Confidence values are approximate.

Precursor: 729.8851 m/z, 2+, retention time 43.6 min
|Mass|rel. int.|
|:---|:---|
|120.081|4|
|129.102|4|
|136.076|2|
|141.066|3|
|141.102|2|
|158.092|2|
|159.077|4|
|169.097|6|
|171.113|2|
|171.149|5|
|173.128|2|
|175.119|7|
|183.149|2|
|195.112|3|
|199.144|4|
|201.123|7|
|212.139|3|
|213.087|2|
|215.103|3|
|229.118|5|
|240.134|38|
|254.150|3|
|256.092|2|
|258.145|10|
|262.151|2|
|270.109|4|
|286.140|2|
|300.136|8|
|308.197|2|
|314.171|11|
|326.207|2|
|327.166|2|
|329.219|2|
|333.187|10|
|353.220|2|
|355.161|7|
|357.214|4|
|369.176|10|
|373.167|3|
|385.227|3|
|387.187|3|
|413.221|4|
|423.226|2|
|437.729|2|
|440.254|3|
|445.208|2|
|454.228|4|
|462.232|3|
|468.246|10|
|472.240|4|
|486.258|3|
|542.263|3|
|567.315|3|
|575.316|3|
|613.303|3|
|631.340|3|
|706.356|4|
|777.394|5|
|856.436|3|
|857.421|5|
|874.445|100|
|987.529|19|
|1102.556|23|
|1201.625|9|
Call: GTVVDIPAMIEASR
Conf.: 99%
Could also be: nothing close
Elemental formula: C62H107N17O21S
Error: +0.6 ppm
Matched intensity: 79%
Backbone bonds with an ion: 12 of 13
Measured neutral mass: 1457.756 Da
Stretches of unproven order: G1-T2
Peak assignments: 141.066 [b2-H2O]; 141.102 [internal PA-CO]; 158.092 [y1-NH3]; 159.077 [b2]; 169.097 [internal PA]; 171.149 [internal VV-CO]; 173.128 [internal TV-CO]; 175.119 [y1]; 199.144 [internal VV]; 201.123 [internal TV]; 215.103 [internal VD]; 229.118 [internal DI]; 240.134 [b3-H2O]; 258.145 [b3]; 262.151 [y2]; 300.136 [internal PAM]; 314.171 [internal VVD]; 329.219 [a4]; 333.187 [y3]; 357.214 [b4]; 413.221 [internal IPAM]; 437.729 [y8++]; 445.208 [y4-NH3]; 454.228 [b5-H2O]; 462.232 [y4]; 472.240 [b5]; 542.263 [internal PAMIE]; 567.315 [b6-H2O]; 575.316 [y5]; 613.303 [internal PAMIEA]; 706.356 [y6]; 777.394 [y7]; 856.436 [y8-H2O]; 857.421 [y8-NH3]; 874.445 [y8]; 987.529 [y9]; 1102.556 [y10]; 1201.625 [y11]

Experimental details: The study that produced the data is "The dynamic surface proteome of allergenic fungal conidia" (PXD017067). Sample details: organism: Alternaria alternata; material: resting conidia. Proteolytic enzyme: trypsin. Source instrument: Q Exactive.